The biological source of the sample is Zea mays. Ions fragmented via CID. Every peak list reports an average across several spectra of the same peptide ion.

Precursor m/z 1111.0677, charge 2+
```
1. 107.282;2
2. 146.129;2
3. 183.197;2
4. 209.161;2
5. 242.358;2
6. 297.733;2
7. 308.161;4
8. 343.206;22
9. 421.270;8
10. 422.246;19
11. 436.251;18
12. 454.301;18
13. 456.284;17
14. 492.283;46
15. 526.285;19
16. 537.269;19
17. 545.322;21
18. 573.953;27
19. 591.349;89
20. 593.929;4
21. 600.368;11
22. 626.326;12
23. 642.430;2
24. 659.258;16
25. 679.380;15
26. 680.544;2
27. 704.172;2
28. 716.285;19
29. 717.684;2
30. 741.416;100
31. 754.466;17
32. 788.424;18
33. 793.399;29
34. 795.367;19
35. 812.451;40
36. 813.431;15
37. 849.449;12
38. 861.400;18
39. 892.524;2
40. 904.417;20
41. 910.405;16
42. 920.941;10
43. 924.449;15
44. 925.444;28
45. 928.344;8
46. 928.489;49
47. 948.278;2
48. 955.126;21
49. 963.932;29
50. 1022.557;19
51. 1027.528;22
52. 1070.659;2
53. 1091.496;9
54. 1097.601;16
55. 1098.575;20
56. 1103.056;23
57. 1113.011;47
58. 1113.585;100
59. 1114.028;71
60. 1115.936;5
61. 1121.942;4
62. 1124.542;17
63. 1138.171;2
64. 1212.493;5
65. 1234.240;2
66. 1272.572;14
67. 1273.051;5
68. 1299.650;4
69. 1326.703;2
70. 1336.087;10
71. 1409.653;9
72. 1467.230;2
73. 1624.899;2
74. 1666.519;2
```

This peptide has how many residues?
It has 22 residues.

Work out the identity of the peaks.
y3 +PAR at 343.21; y4 +L at 456.28; y7 +PTS at 741.42; y8 +A at 812.45; y11 +GLD at 1097.60; b3 +AVH at 308.16; b5 +IA at 492.28; b6 +V at 591.35; b8 +SD at 793.40; b9 +M at 924.45; b11 +AE at 1124.54; b14 +GLD at 1409.65; y5-17 at 526.29; y10-18 at 1022.56

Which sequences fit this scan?
AVHIAVSDMAEGLDAPTSLPAR
Certainty: 0.99

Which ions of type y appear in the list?
y3, y4, y7, y8 and y11.

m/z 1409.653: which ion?
The ion observed at m/z 1409.653 is b14. It represents the first 14 residues (AVHIAVSDMAEGLD), charge 1+.

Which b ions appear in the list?
b3, b5, b6, b8, b9, b11 and b14.

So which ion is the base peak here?
m/z 741.416, ion y7, the last 7 residues (PTSLPAR), charge 1+.